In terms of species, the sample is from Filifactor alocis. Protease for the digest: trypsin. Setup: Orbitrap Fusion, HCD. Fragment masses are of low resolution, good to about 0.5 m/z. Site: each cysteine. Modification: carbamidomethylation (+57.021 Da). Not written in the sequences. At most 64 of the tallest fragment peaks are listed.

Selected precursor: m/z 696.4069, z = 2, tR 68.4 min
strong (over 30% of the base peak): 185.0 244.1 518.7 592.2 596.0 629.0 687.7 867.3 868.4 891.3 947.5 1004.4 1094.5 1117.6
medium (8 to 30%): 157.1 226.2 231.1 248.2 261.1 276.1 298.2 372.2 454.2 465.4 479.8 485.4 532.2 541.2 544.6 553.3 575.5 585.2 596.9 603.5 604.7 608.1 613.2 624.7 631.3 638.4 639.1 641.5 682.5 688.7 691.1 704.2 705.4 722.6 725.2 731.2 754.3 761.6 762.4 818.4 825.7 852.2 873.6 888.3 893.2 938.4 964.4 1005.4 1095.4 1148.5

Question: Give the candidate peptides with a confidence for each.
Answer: LALFENIHPIPK
Estimated confidence: high

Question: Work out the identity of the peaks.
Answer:
687.7  precursor-18(2+)
244.1  y2
1094.5  y9
947.5  y8
518.7  b9(2+)
185.0  b2
1095.4  y9+i
454.2  y4
157.1  a2
938.4  b8
298.2  b3
818.4  y7
1148.5  b10
704.2  y6

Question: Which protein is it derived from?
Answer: Metallo-beta-lactamase domain protein (HMPREF0389_01463, D6GTM5), residues 21 to 32.

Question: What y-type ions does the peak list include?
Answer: y2, y4, y6, y7, y8 and y9.

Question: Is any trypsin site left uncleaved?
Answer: It has none.